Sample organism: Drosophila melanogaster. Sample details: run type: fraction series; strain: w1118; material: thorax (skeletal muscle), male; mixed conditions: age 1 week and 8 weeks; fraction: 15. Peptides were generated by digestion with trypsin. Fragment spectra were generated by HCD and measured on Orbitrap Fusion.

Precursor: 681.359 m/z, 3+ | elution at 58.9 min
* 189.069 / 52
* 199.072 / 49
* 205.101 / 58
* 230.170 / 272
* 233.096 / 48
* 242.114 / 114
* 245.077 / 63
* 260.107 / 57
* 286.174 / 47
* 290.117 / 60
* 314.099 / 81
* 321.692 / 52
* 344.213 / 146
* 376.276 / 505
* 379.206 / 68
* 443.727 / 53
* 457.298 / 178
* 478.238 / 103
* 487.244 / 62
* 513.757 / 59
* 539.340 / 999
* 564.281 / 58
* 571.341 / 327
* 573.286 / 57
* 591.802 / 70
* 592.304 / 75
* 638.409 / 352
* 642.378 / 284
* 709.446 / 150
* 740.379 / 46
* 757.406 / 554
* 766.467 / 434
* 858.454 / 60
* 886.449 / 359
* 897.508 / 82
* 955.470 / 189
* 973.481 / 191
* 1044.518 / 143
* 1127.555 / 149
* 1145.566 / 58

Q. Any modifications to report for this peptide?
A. Yes: a TMT 6/10/11-plex tag on the N-terminus and a TMT 6/10/11-plex tag on K15.

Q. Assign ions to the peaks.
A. 189.069 (internal MG); 205.101 (internal TM-28); 230.170 (cleaved tag); 233.096 (internal TM); 245.077 (internal DE); 260.107 (internal MGA); 290.117 (internal TMG); 344.213 (b1); 376.276 (y1); 457.298 (b2); 539.340 (y2); 571.341 (b3); 638.409 (y3); 642.378 (b4); 709.446 (y4); 740.379 (b5-17); 757.406 (b5); 766.467 (y5); 858.454 (a6); 886.449 (b6); 897.508 (y6); 955.470 (b7-18); 973.481 (b7); 1044.518 (b8); 1127.555 (b9-18); 1145.566 (b9)

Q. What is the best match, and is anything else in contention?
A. [TMT6plex]-NLNADESATMGAVYK[TMT6plex]
Estimated confidence: 99%
Other candidates: none close

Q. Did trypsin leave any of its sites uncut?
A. It has none.

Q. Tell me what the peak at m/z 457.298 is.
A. Ion b2 is the peak at m/z 457.298: the first 2 residues (NL), charge 1+.

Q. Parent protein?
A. Hypoxia up-regulated protein 1 (Grp170, O46067), residues 393 to 407; number of other genes with the same peptide: 1.

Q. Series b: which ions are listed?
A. b1, b2, b3, b4, b5, b6, b7, b8 and b9.